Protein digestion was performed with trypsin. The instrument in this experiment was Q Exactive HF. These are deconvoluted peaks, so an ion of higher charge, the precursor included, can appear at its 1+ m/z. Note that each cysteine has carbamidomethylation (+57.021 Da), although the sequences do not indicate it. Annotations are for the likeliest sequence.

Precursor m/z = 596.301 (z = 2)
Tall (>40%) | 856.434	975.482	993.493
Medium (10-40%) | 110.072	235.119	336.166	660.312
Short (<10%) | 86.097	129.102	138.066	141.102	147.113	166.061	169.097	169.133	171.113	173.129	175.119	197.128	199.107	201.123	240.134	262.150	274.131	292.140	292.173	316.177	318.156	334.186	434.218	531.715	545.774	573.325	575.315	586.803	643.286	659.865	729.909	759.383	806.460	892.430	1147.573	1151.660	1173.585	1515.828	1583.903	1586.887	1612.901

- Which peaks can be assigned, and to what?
  y1 (175.119) | y3 (434.218) | y5 (660.312) | y6 (759.383) | y7 (856.434) | y8 (993.493) | y9++ (545.774) | b2 (199.107) | b3 (336.166) | y5-NH3 (643.286) | y8-H2O (975.482) | b3-H2O (318.156) | a2 (171.113) | internal PV-CO (169.133) | internal PV (197.128) | internal PH (235.119) | internal HPV (334.186) | imm(H) (110.072)

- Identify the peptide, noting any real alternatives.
  TPHPVPEVCR (99%)

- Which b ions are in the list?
  b2 and b3.

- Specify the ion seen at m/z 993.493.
  The ion y8 gives the peak at m/z 993.493; it corresponds to the last 8 residues (HPVPEVCR), charge 1+.

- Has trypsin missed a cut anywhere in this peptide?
  No, none.